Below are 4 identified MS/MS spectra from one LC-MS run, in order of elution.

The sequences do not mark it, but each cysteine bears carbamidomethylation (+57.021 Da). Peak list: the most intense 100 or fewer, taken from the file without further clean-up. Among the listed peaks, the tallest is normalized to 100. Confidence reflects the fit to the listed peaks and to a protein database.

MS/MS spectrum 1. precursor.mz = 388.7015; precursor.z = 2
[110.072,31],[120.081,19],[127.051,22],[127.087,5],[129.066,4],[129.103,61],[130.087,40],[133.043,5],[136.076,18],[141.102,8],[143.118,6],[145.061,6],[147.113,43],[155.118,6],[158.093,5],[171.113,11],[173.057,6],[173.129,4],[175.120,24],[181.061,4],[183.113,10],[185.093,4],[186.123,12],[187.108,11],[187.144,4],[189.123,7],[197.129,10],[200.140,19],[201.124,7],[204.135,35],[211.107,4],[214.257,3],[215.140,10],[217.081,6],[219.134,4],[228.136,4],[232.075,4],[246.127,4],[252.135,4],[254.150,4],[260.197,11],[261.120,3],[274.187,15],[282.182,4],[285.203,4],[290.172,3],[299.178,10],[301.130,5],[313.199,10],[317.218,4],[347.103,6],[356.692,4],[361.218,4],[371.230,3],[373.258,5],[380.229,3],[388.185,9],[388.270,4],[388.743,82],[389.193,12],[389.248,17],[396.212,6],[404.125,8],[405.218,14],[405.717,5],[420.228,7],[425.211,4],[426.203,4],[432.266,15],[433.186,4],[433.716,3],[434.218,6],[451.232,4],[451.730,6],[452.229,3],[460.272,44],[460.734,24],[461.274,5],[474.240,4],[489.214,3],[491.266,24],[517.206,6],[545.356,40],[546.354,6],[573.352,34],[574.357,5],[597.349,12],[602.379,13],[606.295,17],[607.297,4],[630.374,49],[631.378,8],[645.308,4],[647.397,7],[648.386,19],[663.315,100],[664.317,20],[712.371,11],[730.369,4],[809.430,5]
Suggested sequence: IGDACLK (secure, 99%)
Modified residues: only the fixed ones | Precursor error: -1.8 ppm | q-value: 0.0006 | Source protein: Apolipoprotein M (apom, A0A8M1NXE0) | Neutral mass: 775.388 Da | Residues the ladder does not order: none
Labelled peaks:
  663.32 y_6
  129.10 y_1-H2O
  147.11 y_1
  130.09 y_1-NH3
  491.27 y_4
  664.32 y_6 13C
  606.30 y_5
  260.20 y_2
  171.11 b_2
  404.13 int GDAC
  420.23 y_3
  143.12 a_2
  517.21 b_5
  347.10 int DAC
  133.04 imm(C(cam))
  474.24 y_4-NH3
  607.30 y_5 13C
  645.31 y_6-H2O
  489.21 a_5

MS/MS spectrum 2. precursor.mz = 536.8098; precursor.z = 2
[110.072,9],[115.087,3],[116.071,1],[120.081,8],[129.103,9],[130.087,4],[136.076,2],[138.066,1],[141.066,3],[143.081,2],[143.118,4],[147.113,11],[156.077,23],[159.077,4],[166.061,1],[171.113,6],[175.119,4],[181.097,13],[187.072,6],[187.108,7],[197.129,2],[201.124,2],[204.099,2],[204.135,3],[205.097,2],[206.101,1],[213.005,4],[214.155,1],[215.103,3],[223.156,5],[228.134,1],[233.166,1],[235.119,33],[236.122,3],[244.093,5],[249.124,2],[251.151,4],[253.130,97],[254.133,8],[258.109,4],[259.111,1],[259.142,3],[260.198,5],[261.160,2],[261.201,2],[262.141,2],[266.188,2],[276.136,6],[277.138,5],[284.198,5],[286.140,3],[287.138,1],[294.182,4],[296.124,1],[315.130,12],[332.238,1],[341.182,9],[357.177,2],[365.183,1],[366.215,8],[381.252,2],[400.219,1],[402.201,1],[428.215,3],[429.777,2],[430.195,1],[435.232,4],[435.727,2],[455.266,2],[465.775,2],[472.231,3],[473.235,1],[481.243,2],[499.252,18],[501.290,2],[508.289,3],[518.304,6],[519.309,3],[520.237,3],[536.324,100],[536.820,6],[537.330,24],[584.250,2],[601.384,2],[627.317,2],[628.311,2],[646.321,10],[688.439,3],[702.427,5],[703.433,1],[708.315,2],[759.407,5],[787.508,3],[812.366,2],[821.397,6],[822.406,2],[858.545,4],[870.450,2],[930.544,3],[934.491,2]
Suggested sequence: AADITNALRK (probable, 90%)
Modified residues: none | Precursor error: +1.3 ppm | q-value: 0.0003 | Source protein: Aldehyde dehydrogenase family 3 member A2a isoform X1 (aldh3a2a, A0A8M3ASN0) | Neutral mass: 1071.605 Da | Residues the ladder does not order: N6-R9
Labelled peaks:
  147.11 y_1
  129.10 y_1-H2O
  702.43 y_6
  130.09 y_1-NH3
  258.11 b_3
  472.23 b_5
  115.09 a_2
  930.54 y_8
  501.29 y_9²⁺
  143.08 b_2
  601.38 y_5
  465.78 y_8²⁺
  473.24 b_5 13C
  703.43 y_6 13C
  259.11 b_3 13C

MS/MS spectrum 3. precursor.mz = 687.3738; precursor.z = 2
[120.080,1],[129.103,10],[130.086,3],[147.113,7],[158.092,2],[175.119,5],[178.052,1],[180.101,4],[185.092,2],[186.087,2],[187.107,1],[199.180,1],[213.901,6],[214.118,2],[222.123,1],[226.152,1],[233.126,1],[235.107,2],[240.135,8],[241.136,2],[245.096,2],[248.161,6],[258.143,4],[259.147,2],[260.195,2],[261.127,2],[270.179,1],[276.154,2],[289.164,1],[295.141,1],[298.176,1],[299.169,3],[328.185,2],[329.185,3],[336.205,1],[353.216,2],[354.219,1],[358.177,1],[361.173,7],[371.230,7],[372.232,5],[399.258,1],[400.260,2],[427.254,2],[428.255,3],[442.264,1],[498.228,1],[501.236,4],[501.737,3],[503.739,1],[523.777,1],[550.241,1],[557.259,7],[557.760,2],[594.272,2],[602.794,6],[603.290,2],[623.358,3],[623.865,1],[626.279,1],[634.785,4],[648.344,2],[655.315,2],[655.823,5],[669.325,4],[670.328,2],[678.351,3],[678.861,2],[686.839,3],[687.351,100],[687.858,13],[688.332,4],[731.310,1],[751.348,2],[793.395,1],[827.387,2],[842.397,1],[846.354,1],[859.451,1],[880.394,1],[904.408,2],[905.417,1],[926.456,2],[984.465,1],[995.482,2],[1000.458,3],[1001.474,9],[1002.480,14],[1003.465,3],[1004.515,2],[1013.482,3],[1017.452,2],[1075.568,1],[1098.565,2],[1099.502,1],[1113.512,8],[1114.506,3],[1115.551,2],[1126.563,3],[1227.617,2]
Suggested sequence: NALAGRDEVSLTK (probable, 90%)
Modified residues: none | Precursor error: +1.5 ppm | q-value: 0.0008 | Source protein: U3 small nucleolar RNA-associated protein 15 homolog (utp15, Q7ZW33) | Neutral mass: 1372.733 Da | Residues the ladder does not order: N1-A2, G5-E8
Labelled peaks:
  129.10 y_1-H2O
  147.11 y_1
  248.16 y_2
  678.35 p-H2O²⁺
  1013.48 b_10
  299.17 b_3
  1126.56 b_11
  130.09 y_1-NH3
  186.09 b_2
  1004.52 y_9
  827.39 b_8
  158.09 a_2
  926.46 b_9
  995.48 b_10-H2O
  1227.62 b_12
  1075.57 y_10

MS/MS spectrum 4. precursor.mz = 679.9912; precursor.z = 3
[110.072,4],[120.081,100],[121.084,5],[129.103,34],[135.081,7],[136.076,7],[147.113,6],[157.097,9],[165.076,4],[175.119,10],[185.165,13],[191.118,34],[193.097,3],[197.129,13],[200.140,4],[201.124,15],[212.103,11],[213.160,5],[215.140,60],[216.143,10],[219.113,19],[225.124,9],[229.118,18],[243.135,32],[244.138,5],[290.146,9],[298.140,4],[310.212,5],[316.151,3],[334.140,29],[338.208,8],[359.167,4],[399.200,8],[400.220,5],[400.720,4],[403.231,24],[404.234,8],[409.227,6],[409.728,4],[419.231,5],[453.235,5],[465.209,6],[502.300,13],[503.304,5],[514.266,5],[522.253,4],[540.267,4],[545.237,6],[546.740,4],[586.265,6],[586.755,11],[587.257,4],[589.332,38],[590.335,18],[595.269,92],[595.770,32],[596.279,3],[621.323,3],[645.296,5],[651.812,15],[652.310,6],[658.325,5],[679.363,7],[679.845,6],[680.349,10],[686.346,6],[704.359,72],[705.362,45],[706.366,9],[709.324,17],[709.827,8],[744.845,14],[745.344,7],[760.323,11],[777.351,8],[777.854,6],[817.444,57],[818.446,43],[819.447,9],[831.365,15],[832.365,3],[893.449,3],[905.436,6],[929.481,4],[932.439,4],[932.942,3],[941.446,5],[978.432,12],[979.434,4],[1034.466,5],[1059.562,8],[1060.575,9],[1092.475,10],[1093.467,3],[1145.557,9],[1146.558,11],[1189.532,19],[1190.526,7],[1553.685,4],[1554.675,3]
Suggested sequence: GVEAKPGMSFEDYIHETK (secure, 99%)
Modified residues: none | Precursor error: +0.2 ppm | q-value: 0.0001 | Source protein: Mucin-5B (muc2.1, A0AC58IXE6) | Neutral mass: 2036.952 Da | Residues the ladder does not order: G1-V2, E3-K5, P6-F10, D12-I14, H15-T17
Labelled peaks:
  120.08 imm(F)
  129.10 a_2
  157.10 b_2
  777.35 y_13²⁺
  136.08 imm(Y)
  905.44 y_7
  147.11 y_1
  777.85 y_13²⁺ 13C
  514.27 y_4
  1034.47 y_8
  941.45 y_16²⁺
  121.08 imm(F) 13C
  932.44 y_16-H2O²⁺
  1553.69 y_13
  110.07 imm(H)
  932.94 y_16-H2O²⁺ 13C
  1554.68 y_13 13C

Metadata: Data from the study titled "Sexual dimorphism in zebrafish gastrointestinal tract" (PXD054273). Species: Danio rerio. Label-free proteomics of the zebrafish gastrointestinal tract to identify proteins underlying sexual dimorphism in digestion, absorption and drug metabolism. Recorded for this sample: material: gastrointestinal tract. Proteolysis was carried out with trypsin. How were the spectra acquired? On Q Exactive HF, using HCD.